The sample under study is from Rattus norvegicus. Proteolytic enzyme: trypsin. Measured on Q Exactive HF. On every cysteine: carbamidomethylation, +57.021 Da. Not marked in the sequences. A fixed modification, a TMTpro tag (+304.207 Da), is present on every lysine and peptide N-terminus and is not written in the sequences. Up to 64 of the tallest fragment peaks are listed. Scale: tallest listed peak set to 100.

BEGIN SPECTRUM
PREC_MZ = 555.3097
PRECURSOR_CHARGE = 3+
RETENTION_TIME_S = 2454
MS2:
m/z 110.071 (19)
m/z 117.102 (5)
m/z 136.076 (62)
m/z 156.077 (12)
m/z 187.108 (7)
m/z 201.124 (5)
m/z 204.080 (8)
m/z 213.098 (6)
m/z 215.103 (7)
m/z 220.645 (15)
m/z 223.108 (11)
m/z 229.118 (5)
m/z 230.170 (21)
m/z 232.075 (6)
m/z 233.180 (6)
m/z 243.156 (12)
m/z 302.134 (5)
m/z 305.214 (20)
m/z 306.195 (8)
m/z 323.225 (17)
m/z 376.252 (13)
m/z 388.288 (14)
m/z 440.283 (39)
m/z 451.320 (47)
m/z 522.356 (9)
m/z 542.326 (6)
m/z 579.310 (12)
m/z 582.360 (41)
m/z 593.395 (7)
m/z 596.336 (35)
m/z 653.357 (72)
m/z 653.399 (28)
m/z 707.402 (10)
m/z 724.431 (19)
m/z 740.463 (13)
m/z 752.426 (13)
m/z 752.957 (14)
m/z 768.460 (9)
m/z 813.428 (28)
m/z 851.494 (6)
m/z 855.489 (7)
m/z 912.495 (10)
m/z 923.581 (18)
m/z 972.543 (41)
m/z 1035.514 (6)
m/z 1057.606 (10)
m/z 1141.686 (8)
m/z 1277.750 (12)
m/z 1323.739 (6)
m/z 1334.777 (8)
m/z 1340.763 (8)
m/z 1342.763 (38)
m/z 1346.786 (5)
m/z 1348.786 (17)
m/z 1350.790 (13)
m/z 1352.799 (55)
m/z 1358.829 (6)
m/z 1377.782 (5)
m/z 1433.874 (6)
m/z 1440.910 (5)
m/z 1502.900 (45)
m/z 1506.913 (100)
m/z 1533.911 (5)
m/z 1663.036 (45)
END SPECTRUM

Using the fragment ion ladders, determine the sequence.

The precursor's neutral mass is 1662.907 Da, given m/z 555.3097 and charge 3+.

The y ladder begins at 19.018 (water plus a proton) and is read from the C-terminus:
y1 451.320: +432.302 = K(+304.21)
y2 582.360: +131.040 = M
y3 653.399: +71.039 = A
y4 813.428: +160.029 = C(+57.02)
y5 912.495: +99.067 = V
The gap from the last y ion to the whole peptide (MH+) is 751.42, which corresponds to a gap that this step does not resolve

b ladder (N-terminus first), start = proton (1.007):
b2 596.336: +595.329 = possibly Q + Y, after taking off the terminal +304.21
b3 653.357: +57.021 = G
b4 752.426: +99.069 = V
b5 851.494: +99.068 = V

These singly charged ions give only part of the sequence: <gap 595.329>GVVCAMK.

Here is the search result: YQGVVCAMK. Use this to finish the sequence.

The gap of 595.329 is (tmtpro)-YQ, calculated 595.329.
Total: 1662.908 Da calculated, 1662.907 Da from the precursor.

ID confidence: very high
Peak identities: y1 (451.320); y2 (582.360); y3 (653.399); y4 (813.428); y5 (912.495); b2 (596.336); b3 (653.357); b4 (752.426); b5 (851.494); b2-NH3 (579.310); a1 (440.283); a4 (724.431); imm Y (136.076); whole tag (305.214)
Probable second peptide in the scan: AKDFAAK (3+, m/z 555.02): y2 (522.356); y3 (593.395); y4 (740.463); y5 (855.489); b3 (923.581); b5 (1141.686)